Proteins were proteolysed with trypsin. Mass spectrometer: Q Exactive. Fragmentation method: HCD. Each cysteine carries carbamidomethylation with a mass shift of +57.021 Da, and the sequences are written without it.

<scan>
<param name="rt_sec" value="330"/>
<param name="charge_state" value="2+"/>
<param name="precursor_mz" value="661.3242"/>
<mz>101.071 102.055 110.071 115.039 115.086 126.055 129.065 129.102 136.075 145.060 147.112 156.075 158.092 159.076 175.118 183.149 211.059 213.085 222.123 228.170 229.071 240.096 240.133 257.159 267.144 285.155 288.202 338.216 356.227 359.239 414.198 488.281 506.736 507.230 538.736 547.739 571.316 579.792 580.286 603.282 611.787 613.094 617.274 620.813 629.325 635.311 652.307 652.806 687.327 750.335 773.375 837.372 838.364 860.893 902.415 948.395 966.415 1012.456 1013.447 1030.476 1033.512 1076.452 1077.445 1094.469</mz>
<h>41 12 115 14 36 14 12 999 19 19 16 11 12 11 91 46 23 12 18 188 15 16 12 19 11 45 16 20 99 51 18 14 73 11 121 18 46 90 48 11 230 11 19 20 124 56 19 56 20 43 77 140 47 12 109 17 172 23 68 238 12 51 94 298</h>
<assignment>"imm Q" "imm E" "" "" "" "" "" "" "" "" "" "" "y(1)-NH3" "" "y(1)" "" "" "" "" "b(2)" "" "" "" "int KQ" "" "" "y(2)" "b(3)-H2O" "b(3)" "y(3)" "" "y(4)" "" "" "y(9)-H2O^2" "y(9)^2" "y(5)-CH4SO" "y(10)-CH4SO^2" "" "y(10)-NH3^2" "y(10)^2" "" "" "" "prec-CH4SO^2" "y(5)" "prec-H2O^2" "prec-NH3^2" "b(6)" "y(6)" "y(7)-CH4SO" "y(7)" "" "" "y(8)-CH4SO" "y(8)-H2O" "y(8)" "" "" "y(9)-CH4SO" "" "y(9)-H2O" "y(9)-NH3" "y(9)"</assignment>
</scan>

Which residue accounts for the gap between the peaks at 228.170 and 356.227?
Delta = 128.057; match: glutamine (Q) (residue mass 128.059).

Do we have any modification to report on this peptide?
Yes, the following: oxidation on M7.

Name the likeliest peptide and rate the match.
VKQESDM[+15.9949]EALR - 99%

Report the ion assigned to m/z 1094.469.
m/z 1094.469 represents y(9), namely the last 9 residues (QESDMEALR), charge 1+.

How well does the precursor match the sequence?
Using the theoretical m/z of 661.3245, one obtains an error of -0.4 ppm.

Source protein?
Myosin-2 heavy chain (mhcA, P08799, Dictyostelium discoideum), residues 1146 to 1156.

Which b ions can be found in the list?
b2, b3 and b6.